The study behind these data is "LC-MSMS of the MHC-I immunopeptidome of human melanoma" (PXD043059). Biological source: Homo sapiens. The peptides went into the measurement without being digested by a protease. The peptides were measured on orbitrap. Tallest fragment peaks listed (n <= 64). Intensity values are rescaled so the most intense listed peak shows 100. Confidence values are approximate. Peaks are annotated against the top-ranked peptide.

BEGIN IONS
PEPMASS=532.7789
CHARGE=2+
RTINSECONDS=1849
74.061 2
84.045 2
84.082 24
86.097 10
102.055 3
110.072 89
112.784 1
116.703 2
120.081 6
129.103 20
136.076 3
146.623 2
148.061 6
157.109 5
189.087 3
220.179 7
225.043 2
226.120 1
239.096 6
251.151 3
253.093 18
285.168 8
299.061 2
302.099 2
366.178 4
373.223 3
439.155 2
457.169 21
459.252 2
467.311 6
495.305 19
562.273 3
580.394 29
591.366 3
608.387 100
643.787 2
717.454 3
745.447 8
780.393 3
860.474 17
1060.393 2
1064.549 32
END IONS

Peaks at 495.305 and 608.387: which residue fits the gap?
The gap equals 113.082 and corresponds to leucine or isoleucine (L/I), which has a residue mass of 113.084.

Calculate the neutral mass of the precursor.
Neutral mass = 2 × (m/z − 1.00728) = 1063.543 Da.

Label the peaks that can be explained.
148.06 is y1 +E; 457.17 is y4 +HDG; 780.39 is y7 +PLL; 285.17 is b2 +RQ; 495.31 is b4 +PL; 608.39 is b5 +L; 745.45 is b6 +H; 373.22 is b6++; 860.47 is b7 +D; 459.25 is b8++ +G; 302.10 is y3-H2O; 439.16 is y4-H2O; 591.37 is b5-NH3; 467.31 is a4; 580.39 is a5; 717.45 is a6; 1064.55 is p; 226.12 is int. QP; 251.15 is int. LH; 253.09 is int. HD; 366.18 is int. LHD; 84.05 is Imm-E-H2O; 86.10 is Imm-L/I; 102.06 is Imm-E; 110.07 is Imm-H

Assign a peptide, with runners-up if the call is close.
RQPLLHDGE
Confidence: 99%

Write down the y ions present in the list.
y1, y4 and y7.

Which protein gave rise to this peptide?
Lysosomal membrane ascorbate-dependent ferrireductase CYB561A3 (CYB561A3, Q8NBI2), residues 234 to 242.

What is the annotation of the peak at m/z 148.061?
m/z: 148.061 | Ion: y1 | Description: the last residue (E), charge 1+